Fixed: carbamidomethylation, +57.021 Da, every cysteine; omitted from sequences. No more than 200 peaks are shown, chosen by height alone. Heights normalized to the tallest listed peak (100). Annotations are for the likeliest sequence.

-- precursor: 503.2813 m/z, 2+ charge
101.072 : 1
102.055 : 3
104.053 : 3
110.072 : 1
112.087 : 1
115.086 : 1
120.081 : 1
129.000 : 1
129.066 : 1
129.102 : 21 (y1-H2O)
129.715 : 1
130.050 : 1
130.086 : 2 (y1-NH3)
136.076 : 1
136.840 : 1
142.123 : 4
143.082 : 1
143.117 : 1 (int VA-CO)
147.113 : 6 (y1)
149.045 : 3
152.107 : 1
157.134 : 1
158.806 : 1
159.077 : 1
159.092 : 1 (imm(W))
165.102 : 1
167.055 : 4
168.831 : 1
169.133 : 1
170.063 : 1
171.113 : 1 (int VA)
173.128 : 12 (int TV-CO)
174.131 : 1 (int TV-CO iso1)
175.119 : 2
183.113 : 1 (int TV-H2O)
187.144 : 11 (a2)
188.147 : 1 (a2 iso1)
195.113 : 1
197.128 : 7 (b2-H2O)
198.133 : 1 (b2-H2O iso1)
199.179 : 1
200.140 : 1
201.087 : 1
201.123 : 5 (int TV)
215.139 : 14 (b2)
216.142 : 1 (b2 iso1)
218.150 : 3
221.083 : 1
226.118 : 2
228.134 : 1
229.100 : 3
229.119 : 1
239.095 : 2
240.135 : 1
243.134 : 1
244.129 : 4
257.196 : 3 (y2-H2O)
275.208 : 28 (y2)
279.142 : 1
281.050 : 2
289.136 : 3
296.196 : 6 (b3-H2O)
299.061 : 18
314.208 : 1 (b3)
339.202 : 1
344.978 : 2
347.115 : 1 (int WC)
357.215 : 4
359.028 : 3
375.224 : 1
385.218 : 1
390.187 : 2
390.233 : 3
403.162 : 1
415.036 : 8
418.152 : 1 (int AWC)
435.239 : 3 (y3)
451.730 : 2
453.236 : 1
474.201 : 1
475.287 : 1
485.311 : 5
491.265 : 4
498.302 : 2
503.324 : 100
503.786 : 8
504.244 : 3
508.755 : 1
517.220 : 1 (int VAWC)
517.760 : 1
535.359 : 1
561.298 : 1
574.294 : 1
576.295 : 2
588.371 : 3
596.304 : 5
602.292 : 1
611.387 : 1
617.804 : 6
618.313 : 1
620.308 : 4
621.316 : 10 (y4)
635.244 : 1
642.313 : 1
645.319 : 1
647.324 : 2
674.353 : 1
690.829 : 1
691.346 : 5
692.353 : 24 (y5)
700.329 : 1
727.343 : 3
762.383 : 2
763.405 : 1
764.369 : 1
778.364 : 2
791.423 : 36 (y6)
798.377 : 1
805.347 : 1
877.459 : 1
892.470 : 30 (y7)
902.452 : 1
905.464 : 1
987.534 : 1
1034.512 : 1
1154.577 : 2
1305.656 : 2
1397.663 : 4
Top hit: ITVAWCKK 99%
Modifications: only the fixed ones | Molecular formula: C46H76N12O11S | Explained intensity: 45% | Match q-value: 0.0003 | From protein: DNA topoisomerase 1 (TOP1, P11387) | Precursor neutral mass: 1004.548 Da | Order not fixed by the main ion series: none

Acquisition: Sample source (organism): Homo sapiens. Sample conditions: strain: HCT116; material: cells; treatment: DSP crosslinking; extract: immunoprecipitation, on-bead tryptic digest. Proteolytic enzyme: trypsin. Instrument used: Q Exactive Plus. Charge deconvolution was applied to those fragments whose charge was readable.